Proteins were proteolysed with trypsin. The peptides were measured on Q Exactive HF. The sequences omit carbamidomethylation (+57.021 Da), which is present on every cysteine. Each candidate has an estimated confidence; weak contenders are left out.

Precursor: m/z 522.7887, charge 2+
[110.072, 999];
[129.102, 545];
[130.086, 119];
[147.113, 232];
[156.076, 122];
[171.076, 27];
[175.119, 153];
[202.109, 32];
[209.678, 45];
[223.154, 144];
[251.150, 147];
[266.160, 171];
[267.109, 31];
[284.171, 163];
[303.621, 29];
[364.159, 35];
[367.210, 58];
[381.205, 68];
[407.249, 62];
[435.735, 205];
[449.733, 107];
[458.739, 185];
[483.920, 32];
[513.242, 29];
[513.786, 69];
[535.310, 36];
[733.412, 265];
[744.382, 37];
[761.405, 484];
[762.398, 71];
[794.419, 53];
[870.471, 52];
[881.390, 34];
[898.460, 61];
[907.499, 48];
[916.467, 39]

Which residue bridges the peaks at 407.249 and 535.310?
The gap is 128.061, which matches glutamine (Q), residue mass 128.059.

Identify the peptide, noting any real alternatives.
HLRQPEHK 99%

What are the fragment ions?
110.07 → immonium H
129.10 → y1-H2O
761.41 → b6
733.41 → a6
147.11 → y1
266.16 → y2-H2O
284.17 → y2
251.15 → b2
223.15 → a2
130.09 → y1-NH3
449.73 → b7++
513.79 → parent-H2O++
381.21 → b6++
407.25 → b3
898.46 → b7
794.42 → y6
870.47 → a7
907.50 → y7
744.38 → b6-NH3
535.31 → b4
364.16 → int(PEH)
267.11 → int(EH)

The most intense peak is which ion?
You are looking at immonium H at m/z 110.072, which corresponds to the immonium ion of histidine.

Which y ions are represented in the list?
y1, y2, y6 and y7.